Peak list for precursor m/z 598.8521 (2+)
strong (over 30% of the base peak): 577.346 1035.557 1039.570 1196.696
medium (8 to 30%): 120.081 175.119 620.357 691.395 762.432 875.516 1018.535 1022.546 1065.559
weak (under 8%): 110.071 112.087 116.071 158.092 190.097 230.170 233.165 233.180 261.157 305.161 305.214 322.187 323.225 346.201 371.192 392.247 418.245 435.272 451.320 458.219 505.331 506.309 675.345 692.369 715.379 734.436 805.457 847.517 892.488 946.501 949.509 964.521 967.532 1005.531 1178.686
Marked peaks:
y1+ +R 175.119
y2+ +F 322.187
y3+ +L 435.272
y4+ +A 506.309
y5+ +A 577.346
y6+ +D 692.369
y7+ +I 805.457
b1+ +(tmtpro)-S 392.247
b2+ +I 505.331
b3+ +D 620.357
b4+ +A 691.395
b5+ +A 762.432
b6+ +L 875.516
y1-NH3+ 158.092
y2-NH3+ 305.161
y3-NH3+ 418.245
y6-NH3+ 675.345
a5+ 734.436
a6+ 847.517
p+ 1196.696
internal IDAA 371.192
Imm-R-NH3 112.087
Imm-F 120.081
cleaved tag 305.214
Peptide candidates: {"(tmtpro)-SIDAALFR": "99%"}
Precursor mass error: +0.9 ppm | Explained intensity: 47% | Bonds covered: 7 of 7 | Protein's organism: Rattus norvegicus

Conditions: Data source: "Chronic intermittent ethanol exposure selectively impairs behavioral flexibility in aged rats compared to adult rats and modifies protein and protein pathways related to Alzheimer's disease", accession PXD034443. The sample material stems from Rattus norvegicus. Conditions of this sample: material: hippocampus; time: aged (70 weeks old at start); tmt mix: ethanol gavage and water gavage rats; fraction: 6. Protease used: trypsin. Recorded on Q Exactive HF.